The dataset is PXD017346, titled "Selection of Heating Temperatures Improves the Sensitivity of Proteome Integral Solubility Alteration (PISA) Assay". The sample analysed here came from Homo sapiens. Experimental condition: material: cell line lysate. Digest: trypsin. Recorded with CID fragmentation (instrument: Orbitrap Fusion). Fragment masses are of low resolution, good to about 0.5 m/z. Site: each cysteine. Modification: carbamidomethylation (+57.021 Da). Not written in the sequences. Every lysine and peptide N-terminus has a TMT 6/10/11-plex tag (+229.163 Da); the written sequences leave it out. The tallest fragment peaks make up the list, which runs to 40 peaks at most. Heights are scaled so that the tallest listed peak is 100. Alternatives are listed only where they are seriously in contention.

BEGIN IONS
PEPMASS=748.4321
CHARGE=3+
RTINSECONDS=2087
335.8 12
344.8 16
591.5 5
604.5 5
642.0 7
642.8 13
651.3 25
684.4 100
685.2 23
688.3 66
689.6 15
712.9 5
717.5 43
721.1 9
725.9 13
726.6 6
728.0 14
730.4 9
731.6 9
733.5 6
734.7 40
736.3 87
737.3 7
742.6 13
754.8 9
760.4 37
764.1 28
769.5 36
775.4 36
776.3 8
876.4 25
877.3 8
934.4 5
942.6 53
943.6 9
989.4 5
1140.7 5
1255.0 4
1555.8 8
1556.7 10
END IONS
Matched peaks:
- 591.5: y3
- 688.3: y4
- 344.8: y4²⁺
- 775.4: y5
- 876.4: y6
- 989.4: y7
- 651.3: y10²⁺
- 764.1: y12²⁺
- 604.5: b3
- 717.5: b4
- 942.6: b6
- 1140.7: b8
- 1255.0: b9
- 684.4: b10²⁺
- 734.7: b11²⁺
- 1555.8: b12
- 754.8: y12-H2O²⁺
- 725.9: b11-H2O²⁺
- 769.5: b12-H2O²⁺
- 689.6: a4
- 642.8: y10-H2O²⁺ or y10-NH3²⁺
- 742.6: parent-H2O³⁺
- 776.3: y5 iso1
- 877.3: y6 iso1
- 943.6: b6 iso1
- 1556.7: b12 iso1
Peptide: FQVLPQPTNLTSPNTK, very strong
Intensity explained: 72% | Bond coverage: 9 of 15 | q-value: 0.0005 | Taxon: Homo sapiens